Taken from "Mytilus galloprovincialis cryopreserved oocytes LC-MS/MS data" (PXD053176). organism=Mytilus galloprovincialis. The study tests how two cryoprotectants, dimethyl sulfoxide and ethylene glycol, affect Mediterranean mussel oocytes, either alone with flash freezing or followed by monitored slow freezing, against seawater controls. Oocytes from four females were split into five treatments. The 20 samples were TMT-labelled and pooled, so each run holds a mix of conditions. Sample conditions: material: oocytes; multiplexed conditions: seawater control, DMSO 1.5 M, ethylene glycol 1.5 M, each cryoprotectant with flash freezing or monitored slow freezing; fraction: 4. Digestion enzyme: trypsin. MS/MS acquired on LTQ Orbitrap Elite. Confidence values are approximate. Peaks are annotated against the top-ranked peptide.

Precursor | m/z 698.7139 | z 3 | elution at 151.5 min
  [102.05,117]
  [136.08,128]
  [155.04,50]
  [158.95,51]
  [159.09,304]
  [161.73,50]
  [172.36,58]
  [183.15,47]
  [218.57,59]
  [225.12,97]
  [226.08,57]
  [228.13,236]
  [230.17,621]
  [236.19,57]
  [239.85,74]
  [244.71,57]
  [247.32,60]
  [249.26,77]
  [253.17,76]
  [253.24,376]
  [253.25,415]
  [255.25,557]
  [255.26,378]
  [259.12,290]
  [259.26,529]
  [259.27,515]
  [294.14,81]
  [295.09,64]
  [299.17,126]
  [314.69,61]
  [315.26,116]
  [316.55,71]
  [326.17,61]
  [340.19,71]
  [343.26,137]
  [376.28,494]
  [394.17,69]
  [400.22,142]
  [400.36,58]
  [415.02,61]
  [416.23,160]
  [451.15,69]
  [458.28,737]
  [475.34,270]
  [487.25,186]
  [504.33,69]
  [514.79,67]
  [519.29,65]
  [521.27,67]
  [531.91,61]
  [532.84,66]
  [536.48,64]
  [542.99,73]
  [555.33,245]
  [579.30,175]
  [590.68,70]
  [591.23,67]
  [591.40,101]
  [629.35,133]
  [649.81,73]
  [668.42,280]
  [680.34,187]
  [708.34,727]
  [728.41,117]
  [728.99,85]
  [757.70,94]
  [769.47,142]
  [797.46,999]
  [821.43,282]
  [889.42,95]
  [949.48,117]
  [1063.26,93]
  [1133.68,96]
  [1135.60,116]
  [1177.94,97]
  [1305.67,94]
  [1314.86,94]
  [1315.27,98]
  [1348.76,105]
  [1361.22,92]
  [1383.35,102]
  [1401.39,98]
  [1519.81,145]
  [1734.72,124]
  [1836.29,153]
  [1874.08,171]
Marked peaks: 102.05 is immonium E | 136.08 is immonium Y | 159.09 is immonium W | 230.17 is tag ion | 376.28 is y1 | 416.23 is b2 | 475.34 is y2 | 579.30 is b3 | 680.34 is a4 | 708.34 is b4 | 821.43 is b5 | 949.48 is b6
Sequence: [TMT6plex]-ADYEIQNWGAEIVK[TMT6plex] (highly likely)
Error: -0.0 ppm
Cleavages seen: 7 of 13
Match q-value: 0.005
Precursor neutral mass: 2093.120 Da
Order not shown by the fragments: A1-D2, N7-I12